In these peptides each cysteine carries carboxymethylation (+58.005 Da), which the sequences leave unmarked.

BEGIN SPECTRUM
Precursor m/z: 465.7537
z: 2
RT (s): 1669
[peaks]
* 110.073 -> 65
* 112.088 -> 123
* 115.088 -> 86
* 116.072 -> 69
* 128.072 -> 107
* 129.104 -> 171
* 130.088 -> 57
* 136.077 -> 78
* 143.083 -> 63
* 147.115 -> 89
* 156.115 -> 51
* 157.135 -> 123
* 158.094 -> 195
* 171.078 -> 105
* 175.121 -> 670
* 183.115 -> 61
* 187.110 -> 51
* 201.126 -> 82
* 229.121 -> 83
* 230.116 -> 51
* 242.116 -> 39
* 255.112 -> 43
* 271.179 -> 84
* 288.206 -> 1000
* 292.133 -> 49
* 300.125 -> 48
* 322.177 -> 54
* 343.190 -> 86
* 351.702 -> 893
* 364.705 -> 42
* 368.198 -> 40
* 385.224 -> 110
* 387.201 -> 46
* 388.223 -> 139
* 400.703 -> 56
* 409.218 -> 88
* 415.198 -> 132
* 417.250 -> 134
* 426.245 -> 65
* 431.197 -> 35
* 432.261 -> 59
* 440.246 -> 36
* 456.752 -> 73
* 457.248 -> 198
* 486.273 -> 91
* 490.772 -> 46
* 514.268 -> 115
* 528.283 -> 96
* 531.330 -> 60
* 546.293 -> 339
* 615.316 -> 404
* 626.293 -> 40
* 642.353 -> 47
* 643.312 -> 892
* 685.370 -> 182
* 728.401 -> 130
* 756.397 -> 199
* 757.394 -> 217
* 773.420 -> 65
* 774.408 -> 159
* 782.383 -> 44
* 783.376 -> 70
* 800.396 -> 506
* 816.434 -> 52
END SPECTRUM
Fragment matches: 175.121: y1 +R, 288.206: y2 +L, 417.250: y3 +E, 546.293: y4 +E, 351.702: y5^2 +R, 409.218: y6^2 +D, 229.121: b2 +LD, 385.224: b3 +R, 514.268: b4 +E, 643.312: b5 +E, 756.397: b6 +L, 158.094: y1-NH3, 271.179: y2-NH3, 528.283: y4-H2O, 685.370: y5-NH3, 343.190: y5-NH3^2, 800.396: y6-NH3, 400.703: y6-NH3^2, 368.198: b3-NH3, 201.126: a2, 486.273: a4, 615.316: a5, 728.401: a6, 456.752: precursor-H2O^2, 457.248: precursor-NH3^2, 415.198: int(REE), 112.088: immonium R-NH3
First choice: LDREELR, good
Monoisotopic mass: 929.4930 Da
Error: -0.2 ppm
Explained intensity: 72%
Bond coverage: 6 of 6
Precursor neutral mass: 929.493 Da
Stretches of unproven order: none

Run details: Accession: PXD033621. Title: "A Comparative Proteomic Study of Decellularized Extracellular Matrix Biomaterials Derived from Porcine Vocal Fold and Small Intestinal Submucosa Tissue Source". The sample was prepared from Sus scrofa. Sample conditions: material: small intestinal submucosa; treatment: decellularized (commercial). Peptides were produced with trypsin as the protease. MS used: Orbitrap Fusion.